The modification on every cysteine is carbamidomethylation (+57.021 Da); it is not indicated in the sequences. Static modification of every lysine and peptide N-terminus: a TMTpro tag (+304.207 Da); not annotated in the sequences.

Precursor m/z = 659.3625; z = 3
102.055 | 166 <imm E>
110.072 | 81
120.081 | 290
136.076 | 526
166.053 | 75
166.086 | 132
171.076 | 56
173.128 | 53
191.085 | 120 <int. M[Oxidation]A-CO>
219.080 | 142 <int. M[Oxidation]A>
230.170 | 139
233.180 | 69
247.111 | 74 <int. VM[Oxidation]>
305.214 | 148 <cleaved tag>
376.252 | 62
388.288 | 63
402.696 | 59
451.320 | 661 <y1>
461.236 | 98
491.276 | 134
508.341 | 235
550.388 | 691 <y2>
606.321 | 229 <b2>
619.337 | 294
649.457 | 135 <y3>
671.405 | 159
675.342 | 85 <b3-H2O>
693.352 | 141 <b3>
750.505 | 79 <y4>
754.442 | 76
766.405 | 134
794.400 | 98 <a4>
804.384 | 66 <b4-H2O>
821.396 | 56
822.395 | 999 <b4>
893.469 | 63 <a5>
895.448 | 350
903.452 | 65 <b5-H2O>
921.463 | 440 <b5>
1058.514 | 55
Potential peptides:
1) WDSEVM[Oxidation]ASTVVK (99%)
Modifications: oxidation on M6; Calculated mass: 1975.0582 Da; Precursor error: +3.8 ppm; Matched intensity: 58%; Bonds covered: 8 of 11; Observed mass: 1975.066 Da; Stretches of unproven order: W1-D2, M6-S8

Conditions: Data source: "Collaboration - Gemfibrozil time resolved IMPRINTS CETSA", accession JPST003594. Sample: Homo sapiens. Conditions of this sample: strain: PC3; fraction: 12. Digested with trypsin. Fragment spectra were generated by HCD and measured on Q Exactive.